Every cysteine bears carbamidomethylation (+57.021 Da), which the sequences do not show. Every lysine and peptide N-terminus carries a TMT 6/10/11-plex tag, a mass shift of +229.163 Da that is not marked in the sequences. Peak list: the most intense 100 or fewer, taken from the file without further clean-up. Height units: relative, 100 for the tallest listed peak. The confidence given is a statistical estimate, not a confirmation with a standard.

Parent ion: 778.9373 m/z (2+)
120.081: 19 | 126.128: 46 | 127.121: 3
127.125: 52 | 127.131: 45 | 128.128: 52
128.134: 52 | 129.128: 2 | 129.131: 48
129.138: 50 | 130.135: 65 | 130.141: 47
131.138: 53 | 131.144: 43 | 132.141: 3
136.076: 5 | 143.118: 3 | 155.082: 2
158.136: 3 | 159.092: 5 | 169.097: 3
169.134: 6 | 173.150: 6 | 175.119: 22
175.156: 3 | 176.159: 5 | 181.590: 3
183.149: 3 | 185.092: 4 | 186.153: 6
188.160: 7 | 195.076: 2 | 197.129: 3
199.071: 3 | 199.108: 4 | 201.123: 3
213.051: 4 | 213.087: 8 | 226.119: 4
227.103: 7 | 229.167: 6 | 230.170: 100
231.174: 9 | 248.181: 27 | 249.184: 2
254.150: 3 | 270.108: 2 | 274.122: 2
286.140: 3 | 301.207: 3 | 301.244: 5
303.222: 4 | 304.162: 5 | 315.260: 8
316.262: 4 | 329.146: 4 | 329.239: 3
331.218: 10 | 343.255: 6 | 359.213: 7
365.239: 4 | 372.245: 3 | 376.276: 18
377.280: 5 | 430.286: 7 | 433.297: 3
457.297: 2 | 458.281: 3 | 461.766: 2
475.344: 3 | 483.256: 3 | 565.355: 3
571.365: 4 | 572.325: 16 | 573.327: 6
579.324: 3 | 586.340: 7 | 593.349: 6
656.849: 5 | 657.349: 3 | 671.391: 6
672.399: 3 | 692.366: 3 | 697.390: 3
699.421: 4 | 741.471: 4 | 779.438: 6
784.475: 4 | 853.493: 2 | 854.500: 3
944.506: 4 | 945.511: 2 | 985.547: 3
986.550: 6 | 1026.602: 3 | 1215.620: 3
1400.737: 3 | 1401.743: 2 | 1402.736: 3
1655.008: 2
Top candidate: INDVICLPVER
Probability: 0.90
Error: +0.3 ppm; Explained intensity: 70%; Backbone bonds with an ion: 8 of 10; Observed mass: 1555.860 Da; Stretches of unproven order: L7-V9
Peak assignments:
| m/z | ion |
|---|---|
| 126.13 | reporter |
| 127.12 | reporter |
| 127.13 | reporter |
| 127.13 | reporter |
| 128.13 | reporter |
| 128.13 | reporter |
| 129.13 | reporter |
| 129.13 | reporter |
| 129.14 | reporter |
| 130.14 | reporter |
| 130.14 | reporter |
| 131.14 | reporter |
| 131.14 | reporter |
| 132.14 | reporter isotope |
| 175.12 | y1 |
| 230.17 | cleaved tag |
| 231.17 | cleaved tag isotope |
| 304.16 | y2 |
| 315.26 | a1 |
| 316.26 | a1 isotope |
| 343.26 | b1 |
| 457.30 | b2 |
| 483.26 | y4-NH3 |
| 572.33 | b3 |
| 573.33 | b3 isotope |
| 671.39 | b4 |
| 672.40 | b4 isotope |
| 784.48 | b5 |
| 944.51 | b6 |
| 945.51 | b6 isotope |
| 985.55 | y8 |

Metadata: The material is from Rattus norvegicus. Recorded for this sample: material: whole brain. Enzyme used for proteolysis: trypsin. The mass spectrometer used was Orbitrap Fusion, with HCD as the fragmentation method.